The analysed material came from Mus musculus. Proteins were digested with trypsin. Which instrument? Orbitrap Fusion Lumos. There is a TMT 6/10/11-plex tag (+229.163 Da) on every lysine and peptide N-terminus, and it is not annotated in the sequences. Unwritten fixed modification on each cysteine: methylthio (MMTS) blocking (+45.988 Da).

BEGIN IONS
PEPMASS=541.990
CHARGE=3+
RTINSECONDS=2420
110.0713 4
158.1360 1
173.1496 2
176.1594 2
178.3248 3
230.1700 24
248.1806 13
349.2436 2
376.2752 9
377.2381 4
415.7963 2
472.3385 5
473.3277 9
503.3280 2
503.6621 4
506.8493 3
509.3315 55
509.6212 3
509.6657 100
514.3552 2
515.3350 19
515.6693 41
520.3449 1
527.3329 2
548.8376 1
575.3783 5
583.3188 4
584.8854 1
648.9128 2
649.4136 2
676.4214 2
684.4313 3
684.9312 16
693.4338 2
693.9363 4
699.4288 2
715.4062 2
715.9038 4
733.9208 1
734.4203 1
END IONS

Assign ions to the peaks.
509.6657	parent-H3PO4+++ 13C
509.3315	parent-H3PO4+++
230.1700	whole tag
473.3277	y2
376.2752	y1
472.3385	y4++
575.3783	y6-H3PO4++
377.2381	b1
583.3188	b3-H3PO4
110.0713	H immonium
506.8493	y5-H3PO4++
527.3329	b5-H3PO4++
349.2436	a1
415.7963	y3++

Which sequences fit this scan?
FHS(ph)LKPK - 0.99

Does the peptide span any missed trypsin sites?
Zero.

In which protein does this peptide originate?
EH domain-containing protein 2 (Ehd2, Q8BH64), residues 371 to 377; the same sequence is also encoded elsewhere (other genes: 1).

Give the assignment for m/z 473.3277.
Identity of m/z 473.3277: y2 - the last 2 residues (PK), charge 1+.

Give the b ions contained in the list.
b1.